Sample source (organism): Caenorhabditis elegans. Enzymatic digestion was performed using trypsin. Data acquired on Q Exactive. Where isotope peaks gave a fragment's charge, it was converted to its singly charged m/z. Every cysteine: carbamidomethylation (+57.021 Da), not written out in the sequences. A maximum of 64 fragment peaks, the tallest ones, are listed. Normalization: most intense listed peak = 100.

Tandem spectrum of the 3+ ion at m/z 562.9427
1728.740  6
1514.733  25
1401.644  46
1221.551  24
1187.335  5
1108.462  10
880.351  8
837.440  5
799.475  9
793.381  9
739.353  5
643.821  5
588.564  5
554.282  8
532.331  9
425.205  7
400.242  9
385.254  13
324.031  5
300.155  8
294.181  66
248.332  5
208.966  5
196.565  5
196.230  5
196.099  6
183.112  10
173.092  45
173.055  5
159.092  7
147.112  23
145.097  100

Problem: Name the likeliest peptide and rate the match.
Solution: TAIDLYRN[+0.9840]GCIDFK (95%)

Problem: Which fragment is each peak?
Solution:
mz,ion
145.097,a2
147.112,y1
173.055,N[+0.9840]G internal
173.092,b2
196.099,y3-H2O^2
294.181,y2
300.155,AID internal
643.821,y10^2
739.353,y6
793.381,y13^2
1401.644,y11
1514.733,y12